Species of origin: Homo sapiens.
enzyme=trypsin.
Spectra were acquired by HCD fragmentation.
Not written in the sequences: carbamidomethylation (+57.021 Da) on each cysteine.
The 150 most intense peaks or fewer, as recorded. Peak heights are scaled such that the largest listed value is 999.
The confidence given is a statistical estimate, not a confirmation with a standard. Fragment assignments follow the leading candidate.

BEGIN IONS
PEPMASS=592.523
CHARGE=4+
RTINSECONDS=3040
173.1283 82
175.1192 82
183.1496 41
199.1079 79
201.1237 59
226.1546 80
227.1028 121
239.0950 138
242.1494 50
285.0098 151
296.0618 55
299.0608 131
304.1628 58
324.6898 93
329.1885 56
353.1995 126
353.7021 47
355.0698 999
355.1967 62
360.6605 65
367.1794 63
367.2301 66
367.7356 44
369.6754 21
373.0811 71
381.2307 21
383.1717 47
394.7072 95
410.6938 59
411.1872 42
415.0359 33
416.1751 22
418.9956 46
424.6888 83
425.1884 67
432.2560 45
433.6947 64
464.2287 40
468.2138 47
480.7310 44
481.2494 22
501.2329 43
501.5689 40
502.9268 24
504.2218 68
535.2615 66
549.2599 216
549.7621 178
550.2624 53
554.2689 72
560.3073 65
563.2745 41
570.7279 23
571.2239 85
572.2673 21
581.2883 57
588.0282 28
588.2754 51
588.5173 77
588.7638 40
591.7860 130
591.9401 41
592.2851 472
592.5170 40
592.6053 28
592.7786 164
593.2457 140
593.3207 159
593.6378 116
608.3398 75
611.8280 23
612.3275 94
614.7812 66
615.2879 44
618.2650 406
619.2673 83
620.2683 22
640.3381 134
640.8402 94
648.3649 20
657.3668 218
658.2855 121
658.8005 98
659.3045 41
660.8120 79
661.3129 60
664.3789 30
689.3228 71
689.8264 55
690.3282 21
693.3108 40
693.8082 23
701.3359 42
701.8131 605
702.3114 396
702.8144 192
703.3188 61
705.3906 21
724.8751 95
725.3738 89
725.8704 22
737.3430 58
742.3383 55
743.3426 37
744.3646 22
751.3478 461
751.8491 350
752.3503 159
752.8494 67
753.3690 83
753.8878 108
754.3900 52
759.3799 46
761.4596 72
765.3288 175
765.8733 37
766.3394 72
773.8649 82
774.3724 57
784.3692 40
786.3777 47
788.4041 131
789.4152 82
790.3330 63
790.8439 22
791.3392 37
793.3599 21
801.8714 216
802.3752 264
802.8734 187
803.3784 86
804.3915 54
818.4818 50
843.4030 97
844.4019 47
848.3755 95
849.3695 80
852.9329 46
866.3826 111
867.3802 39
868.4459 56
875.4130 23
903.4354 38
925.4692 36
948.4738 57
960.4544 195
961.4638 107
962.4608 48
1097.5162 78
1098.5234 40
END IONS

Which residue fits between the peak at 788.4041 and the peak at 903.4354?
Subtraction gives 115.0313, which matches the residue mass of aspartate (D) (115.0269).

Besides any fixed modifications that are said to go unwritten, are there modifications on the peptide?
Affirmative: oxidation on M1.

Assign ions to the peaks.
175.1192  y1
304.1628  y2
432.2560  y3
657.3668  y5
329.1885  y5²⁺
788.4041  y6
394.7072  y6²⁺
903.4354  y7
960.4544  y8
480.7310  y8²⁺
1097.5162  y9
549.2599  y9²⁺
614.7812  y10²⁺
701.8131  y12²⁺
468.2138  y12³⁺
751.3478  y13²⁺
501.2329  y13³⁺
801.8714  y14²⁺
875.4130  y15²⁺
504.2218  b4
618.2650  b5
765.3288  b6
383.1717  b6²⁺
866.3826  b7
433.6947  b7²⁺
790.3330  b14²⁺
640.3381  y5-NH3
742.3383  y13-H2O²⁺
793.3599  y14-NH3²⁺
554.2689  b5-CH4SO
701.3359  b6-CH4SO
848.3755  b7-H2O
424.6888  b7-H2O²⁺
737.3430  a6
592.5170  p⁴⁺
173.1283  internal TV-CO
201.1237  internal TV
425.1884  b7-H2O²⁺+i
501.5689  y13³⁺+i
549.7621  y9²⁺+i
550.2624  y9²⁺+2i
615.2879  y10²⁺+i
619.2673  b5+i
620.2683  b5+2i
702.3114  y12²⁺+i
702.8144  y12²⁺+2i
703.3188  y12²⁺+3i
751.8491  y13²⁺+i
752.3503  y13²⁺+2i
752.8494  y13²⁺+3i
802.3752  y14²⁺+i
802.8734  y14²⁺+2i
803.3784  y14²⁺+3i
867.3802  b7+i
961.4638  y8+i
962.4608  y8+2i
1098.5234  y9+i

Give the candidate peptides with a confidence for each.
- M(+15.99)REANFTVSSMHGDMPQKER (99%)

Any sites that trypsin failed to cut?
Cleavage was missed after R2 and K18, for a total of 2.